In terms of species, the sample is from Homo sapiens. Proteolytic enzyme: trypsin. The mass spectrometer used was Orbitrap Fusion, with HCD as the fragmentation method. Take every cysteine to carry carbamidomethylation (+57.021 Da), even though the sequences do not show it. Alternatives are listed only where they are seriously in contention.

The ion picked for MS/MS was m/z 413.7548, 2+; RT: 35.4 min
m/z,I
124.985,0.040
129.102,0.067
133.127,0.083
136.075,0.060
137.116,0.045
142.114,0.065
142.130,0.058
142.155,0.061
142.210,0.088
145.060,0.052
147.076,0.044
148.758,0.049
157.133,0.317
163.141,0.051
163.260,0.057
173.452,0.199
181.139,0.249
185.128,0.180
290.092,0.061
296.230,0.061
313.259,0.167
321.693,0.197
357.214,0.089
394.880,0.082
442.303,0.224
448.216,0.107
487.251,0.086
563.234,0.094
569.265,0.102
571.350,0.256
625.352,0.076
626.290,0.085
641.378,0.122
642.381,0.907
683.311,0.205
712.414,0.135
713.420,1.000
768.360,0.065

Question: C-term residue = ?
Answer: Arginine, R.

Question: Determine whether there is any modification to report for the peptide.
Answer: Yes. Modification entry: a SILAC label on K6 and a heavy SILAC label on R7.

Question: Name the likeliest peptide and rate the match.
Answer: IAAEEK(+4.03)R(+6.02)
Estimated confidence: 0.99

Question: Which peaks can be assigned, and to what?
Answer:
* 181.139 = y1+
* 313.259 = y2+
* 442.303 = y3+
* 571.350 = y4+
* 642.381 = y5+
* 321.693 = y5++
* 713.420 = y6+
* 357.214 = y6++
* 185.128 = b2+
* 296.230 = y2-NH3+
* 625.352 = y5-NH3+
* 157.133 = a2+

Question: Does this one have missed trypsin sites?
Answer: No missed sites.

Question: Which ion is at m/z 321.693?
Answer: m/z 321.693 is assigned as y5++, that is, the last 5 residues (AEEKR), charge 2+.